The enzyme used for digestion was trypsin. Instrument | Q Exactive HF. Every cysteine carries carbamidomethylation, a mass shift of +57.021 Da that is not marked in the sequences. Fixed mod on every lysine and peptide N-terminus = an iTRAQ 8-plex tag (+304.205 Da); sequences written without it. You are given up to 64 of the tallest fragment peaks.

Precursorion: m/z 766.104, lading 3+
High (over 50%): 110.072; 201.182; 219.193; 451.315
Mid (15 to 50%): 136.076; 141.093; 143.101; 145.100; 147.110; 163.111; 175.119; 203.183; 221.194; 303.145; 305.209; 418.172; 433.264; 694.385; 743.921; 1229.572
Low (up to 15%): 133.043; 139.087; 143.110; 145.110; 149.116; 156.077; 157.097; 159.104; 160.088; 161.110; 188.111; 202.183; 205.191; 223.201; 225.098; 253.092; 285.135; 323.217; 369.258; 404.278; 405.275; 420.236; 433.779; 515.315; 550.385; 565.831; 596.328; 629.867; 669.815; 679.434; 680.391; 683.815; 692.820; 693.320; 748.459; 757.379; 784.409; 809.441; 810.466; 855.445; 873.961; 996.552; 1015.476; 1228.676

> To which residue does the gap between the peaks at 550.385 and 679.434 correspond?
The spacing of 129.049 matches glutamate (E), whose residue mass is 129.043.

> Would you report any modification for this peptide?
No, nothing to report.

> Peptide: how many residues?
Its length is 12 residues.

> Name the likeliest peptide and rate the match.
1) KEYTAGEVMEVK: 0.99

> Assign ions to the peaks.
451.315 is y1, 694.385 is b7++, 136.076 is Y immonium, 743.921 is b8++, 550.385 is y2, 433.779 is b2++, 810.466 is y4, 873.961 is b10++, 679.434 is y3, 515.315 is b3++, 809.441 is b9++, 565.831 is b4++, 629.867 is b6++, 369.258 is b1++